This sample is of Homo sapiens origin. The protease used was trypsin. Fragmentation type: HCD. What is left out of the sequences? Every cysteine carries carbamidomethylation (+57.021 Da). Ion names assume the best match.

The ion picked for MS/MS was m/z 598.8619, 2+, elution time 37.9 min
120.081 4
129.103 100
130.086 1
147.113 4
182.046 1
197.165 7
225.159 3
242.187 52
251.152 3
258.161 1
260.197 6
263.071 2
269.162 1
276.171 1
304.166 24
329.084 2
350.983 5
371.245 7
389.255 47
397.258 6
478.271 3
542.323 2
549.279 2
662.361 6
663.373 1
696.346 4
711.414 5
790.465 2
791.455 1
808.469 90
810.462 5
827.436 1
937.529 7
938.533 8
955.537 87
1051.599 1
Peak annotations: 147.113 [y1 +K], 260.197 [y2 +L], 397.258 [y3 +H], 711.414 [y6 +NSL], 808.469 [y7 +P], 955.537 [y8 +F], 478.271 [y8^2+], 542.323 [y9^2+ +K], 242.187 [b2 +IK], 389.255 [b3 +F], 937.529 [b8], 129.103 [y1-18], 130.086 [y1-17], 790.465 [y7-18], 225.159 [b2-17], 371.245 [b3-18], 251.152 [internal LH], 276.171 [internal KF], 549.279 [internal PNSLH], 662.361 [internal PNSLHL], 120.081 [immonium F], 938.533 [b8 isotope]
Candidates:
1) IKFPNSLHLK: 99%
Calculated mass: 1195.7077 Da | Error: +1.3 ppm | Explained intensity: 89% | Species: Homo sapiens | Measured neutral mass: 1195.709 Da | Residues the ladder does not order: N5-L7